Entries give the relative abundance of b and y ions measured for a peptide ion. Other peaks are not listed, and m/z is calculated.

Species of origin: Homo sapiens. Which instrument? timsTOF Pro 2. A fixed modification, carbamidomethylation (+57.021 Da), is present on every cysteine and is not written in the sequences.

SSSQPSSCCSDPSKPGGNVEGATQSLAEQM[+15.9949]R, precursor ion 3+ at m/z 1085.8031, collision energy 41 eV
322.154 | 32 y2
574.247 | 35 b6
579.255 | 81 y4
978.467 | 20 y8
1079.515 | 36 y9
1088.947 | 76 b22 2+
1094.519 | 41 y21 2+
1150.552 | 100 y10
1183.399 | 33 b11
1433.624 | 41 y27 2+

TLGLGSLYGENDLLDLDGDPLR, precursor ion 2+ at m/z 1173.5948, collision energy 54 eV
272.160 | 60 b3
288.203 | 46 y2
385.245 | 64 b4
385.256 | 54 y3
442.266 | 48 b5
500.283 | 59 y4
529.298 | 77 b6
557.304 | 100 y5
642.382 | 46 b7
672.331 | 41 y6
785.415 | 36 y7
805.445 | 44 b8
862.467 | 71 b9
900.442 | 41 y8
1013.526 | 61 y9
1126.610 | 75 y10
1241.637 | 77 y11
1355.680 | 15 y12
1484.723 | 46 y13
1541.744 | 46 y14
1704.807 | 35 y15

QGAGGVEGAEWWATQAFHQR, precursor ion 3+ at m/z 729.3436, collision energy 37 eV
371.167 | 100 b5
440.236 | 58 y3
479.746 | 51 y8 2+
572.786 | 74 y9 2+
587.305 | 49 y4
599.278 | 49 b7
656.300 | 90 b8
658.342 | 42 y5
665.826 | 31 y10 2+
727.337 | 68 b9
730.347 | 65 y11 2+
786.401 | 61 y6
794.376 | 23 y13 2+
856.380 | 60 b10
858.898 | 70 y14 2+
887.448 | 54 y7
908.432 | 48 y15 2+
958.485 | 40 y8
1000.972 | 37 y18 2+
1029.482 | 62 y19 2+
1144.565 | 47 y9
1459.687 | 58 y11

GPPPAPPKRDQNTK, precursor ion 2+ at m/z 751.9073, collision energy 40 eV
349.187 | 60 b4
420.224 | 100 b5
614.330 | 53 b7
1083.591 | 70 y9
1154.628 | 15 y10
1251.680 | 30 y11
1348.733 | 87 y12

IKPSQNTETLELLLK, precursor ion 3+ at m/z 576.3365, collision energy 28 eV
373.281 | 73 y3
415.273 | 25 y7 2+
479.795 | 52 y8 2+
486.365 | 44 y4
554.330 | 48 b5
587.340 | 47 y10 2+
615.408 | 20 y5
694.885 | 100 y12 2+
728.492 | 76 y6
734.406 | 64 b13 2+
743.412 | 96 y13 2+
807.459 | 30 y14 2+
829.539 | 51 y7
898.463 | 17 b8
958.582 | 30 y8
1059.630 | 17 y9

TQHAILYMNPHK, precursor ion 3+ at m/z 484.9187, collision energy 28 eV
284.172 | 37 y2
367.172 | 45 b3
381.224 | 37 y3
438.210 | 45 b4
495.267 | 5 y4
508.273 | 11 y8 2+
551.294 | 72 b5
612.321 | 31 y10 2+
626.308 | 100 y5
664.378 | 49 b6
789.371 | 66 y6
827.441 | 17 b7
902.455 | 38 y7
958.482 | 20 b8
1015.539 | 28 y8
1072.524 | 22 b9

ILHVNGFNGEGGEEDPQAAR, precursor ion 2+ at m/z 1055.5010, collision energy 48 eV
364.234 | 19 b3
463.303 | 47 b4
542.305 | 59 y5
577.346 | 42 b5
895.478 | 100 b8
952.500 | 37 b9
1029.460 | 77 y10
1081.542 | 44 b10

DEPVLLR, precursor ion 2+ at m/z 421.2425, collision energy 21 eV
245.077 | 27 b2
288.203 | 24 y2
401.287 | 100 y3
441.198 | 35 b4
554.282 | 28 b5
597.408 | 56 y5
667.366 | 12 b6
726.451 | 15 y6